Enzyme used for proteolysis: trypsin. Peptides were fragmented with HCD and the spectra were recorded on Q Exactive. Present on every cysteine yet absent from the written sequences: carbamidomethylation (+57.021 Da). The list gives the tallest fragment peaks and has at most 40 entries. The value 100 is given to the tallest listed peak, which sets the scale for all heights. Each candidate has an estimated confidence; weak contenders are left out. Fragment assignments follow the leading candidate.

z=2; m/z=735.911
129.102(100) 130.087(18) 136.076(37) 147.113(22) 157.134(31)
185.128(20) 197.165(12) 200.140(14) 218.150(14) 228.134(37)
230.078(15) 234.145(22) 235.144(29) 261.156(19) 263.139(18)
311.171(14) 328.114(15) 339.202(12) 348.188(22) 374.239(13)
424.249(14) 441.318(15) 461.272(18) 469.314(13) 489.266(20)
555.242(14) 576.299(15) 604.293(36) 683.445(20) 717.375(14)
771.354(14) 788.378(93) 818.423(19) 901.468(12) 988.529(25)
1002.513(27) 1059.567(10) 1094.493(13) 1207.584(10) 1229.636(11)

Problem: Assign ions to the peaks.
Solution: 147.11 y1 +K, 234.15 y2 +S, 348.19 y3 +N, 461.27 y4 +L, 576.30 y5 +D, 788.38 y7 +PD, 901.47 y8 +I, 1002.51 y9 +T, 1229.64 y11 +NI, 469.31 b4, 683.45 b6 +TI, 129.10 y1-H2O, 130.09 y1-NH3, 771.35 y7-NH3, 339.20 b3-NH3, 441.32 a4, 328.11 PDD internal, 555.24 PDDLN internal

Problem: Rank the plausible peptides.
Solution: KLNITIPDDLNSK - 99%

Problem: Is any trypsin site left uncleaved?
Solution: missed=1; after K1.

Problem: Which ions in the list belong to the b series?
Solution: b4 and b6.

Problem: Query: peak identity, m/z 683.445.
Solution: m/z 683.445, ion b6, the first 6 residues (KLNITI), charge 1+.

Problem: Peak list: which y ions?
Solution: y1, y2, y3, y4, y5, y7, y8, y9 and y11.